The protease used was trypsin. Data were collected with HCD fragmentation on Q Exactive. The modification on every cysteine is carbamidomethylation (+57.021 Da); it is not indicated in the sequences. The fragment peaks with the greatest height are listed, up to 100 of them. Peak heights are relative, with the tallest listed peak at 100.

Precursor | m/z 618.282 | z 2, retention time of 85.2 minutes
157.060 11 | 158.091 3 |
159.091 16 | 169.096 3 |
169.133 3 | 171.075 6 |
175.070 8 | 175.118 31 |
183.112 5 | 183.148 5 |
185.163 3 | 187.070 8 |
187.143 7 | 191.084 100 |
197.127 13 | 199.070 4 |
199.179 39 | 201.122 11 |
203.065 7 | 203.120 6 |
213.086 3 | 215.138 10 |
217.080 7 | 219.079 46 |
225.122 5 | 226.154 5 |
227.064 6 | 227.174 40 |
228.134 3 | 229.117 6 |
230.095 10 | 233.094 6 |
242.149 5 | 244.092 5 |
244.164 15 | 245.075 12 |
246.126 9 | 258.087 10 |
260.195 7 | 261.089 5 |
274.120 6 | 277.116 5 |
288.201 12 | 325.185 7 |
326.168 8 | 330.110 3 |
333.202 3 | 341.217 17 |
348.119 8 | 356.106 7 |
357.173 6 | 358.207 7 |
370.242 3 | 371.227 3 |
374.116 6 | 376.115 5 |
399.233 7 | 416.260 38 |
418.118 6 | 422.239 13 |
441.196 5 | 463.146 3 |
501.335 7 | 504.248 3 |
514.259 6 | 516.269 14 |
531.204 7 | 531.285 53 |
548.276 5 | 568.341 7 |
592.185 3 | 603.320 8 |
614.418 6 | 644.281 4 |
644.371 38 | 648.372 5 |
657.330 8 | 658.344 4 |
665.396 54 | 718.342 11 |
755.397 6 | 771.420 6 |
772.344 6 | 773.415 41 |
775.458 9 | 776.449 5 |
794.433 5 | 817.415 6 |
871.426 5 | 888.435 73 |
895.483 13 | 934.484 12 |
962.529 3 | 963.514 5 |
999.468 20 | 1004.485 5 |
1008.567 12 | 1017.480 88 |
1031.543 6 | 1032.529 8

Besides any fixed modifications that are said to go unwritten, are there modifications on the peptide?
No, none.

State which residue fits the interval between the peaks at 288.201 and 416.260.
Observed difference: 128.059. Matching residue: glutamine (Q). Residue mass: 128.059.

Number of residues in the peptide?
Its length is 10 residues.

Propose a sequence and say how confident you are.
  SMEDEIDQLR (confident)

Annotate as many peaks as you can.
- 175.118: y1
- 288.201: y2
- 416.260: y3
- 531.285: y4
- 644.371: y5
- 773.415: y6
- 888.435: y7
- 1017.480: y8
- 219.079: b2
- 348.119: b3
- 463.146: b4
- 592.185: b5
- 158.091: y1-NH3
- 399.233: y3-NH3
- 514.259: y4-NH3
- 755.397: y6-H2O
- 999.468: y8-H2O
- 330.110: b3-H2O
- 191.084: a2
- 201.122: int ID-CO
- 217.080: int ED-CO
- 227.064: int ED-H2O
- 229.117: int ID
- 233.094: int ME-CO
- 242.149: int QL
- 244.092: int DQ
- 245.075: int ED
- 261.089: int ME
- 356.106: int EDE-H2O
- 357.173: int IDQ
- 374.116: int EDE
- 376.115: int MED